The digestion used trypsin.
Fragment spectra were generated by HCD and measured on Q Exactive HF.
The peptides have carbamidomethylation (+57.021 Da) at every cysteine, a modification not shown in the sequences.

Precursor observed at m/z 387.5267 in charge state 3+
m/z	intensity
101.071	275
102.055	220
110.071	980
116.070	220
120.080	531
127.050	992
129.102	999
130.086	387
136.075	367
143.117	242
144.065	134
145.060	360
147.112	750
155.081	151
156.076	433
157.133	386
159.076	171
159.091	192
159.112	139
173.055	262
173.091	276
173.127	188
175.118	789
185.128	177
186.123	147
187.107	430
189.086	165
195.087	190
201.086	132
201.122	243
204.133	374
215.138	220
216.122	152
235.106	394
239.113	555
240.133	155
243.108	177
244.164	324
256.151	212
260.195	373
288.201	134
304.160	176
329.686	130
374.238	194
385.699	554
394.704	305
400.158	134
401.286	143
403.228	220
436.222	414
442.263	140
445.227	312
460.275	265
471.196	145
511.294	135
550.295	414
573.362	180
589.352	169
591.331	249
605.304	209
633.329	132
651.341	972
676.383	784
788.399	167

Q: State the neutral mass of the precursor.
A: 1159.558 Da. Working: subtract the proton mass 1.00728 from the m/z, then multiply by 3.

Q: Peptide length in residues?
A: Number of residues: 10.

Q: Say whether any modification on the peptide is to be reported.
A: No, there is none to report.

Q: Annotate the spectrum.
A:
102.055 imm(E)
110.071 imm(H)
120.080 imm(F)
145.060 a2
173.055 b2
175.118 y1
304.160 y2
385.699 y6-H2O^2
394.704 y6^2
403.228 y3
436.222 y7-H2O^2
445.227 y7^2
550.295 y4
633.329 y5-H2O
651.341 y5
788.399 y6

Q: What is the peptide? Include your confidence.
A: GDVTHTFVER, probability 99%

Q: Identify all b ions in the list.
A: b2.

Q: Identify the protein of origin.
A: 4-hydroxyphenylpyruvate dioxygenase (LOC116288807, A0A6P8H8F0, Actinia tenebrosa), residues 815 to 824.

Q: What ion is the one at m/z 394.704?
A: m/z 394.704 is identified as y6^2, representing the last 6 residues (HTFVER), charge 2+.